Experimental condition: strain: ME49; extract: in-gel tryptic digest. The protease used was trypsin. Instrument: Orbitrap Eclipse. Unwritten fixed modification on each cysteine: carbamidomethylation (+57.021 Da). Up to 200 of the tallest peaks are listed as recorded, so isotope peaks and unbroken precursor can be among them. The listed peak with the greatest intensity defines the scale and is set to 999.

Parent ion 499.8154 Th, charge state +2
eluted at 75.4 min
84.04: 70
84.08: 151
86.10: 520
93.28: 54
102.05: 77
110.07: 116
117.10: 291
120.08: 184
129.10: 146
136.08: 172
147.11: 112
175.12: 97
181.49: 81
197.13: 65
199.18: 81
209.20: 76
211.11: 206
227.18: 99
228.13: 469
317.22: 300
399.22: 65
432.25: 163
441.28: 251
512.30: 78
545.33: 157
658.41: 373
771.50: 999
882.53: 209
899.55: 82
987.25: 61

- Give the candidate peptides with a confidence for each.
  VQLLLDGLK
Reliability: confident, 99%
Other contenders: none in contention

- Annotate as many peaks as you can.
  * 771.50 = y7
* 86.10 = imm. L/I
* 228.13 = b2
* 658.41 = y6
* 317.22 = y3
* 441.28 = y8-H2O++
* 882.53 = y8-NH3
* 211.11 = b2-NH3
* 432.25 = y4
* 545.33 = y5
* 84.08 = imm. K-NH3
* 129.10 = y1-H2O
* 147.11 = y1
* 227.18 = int LL
* 899.55 = y8
* 199.18 = int LL-CO
* 84.04 = imm. Q-NH3
* 399.22 = int LLDG

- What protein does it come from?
  RING-type domain-containing protein (TGME49_292235, S8EXE1), residues 955 to 963.

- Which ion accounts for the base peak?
  m/z 771.50, ion y7, the last 7 residues (LLLDGLK), charge 1+.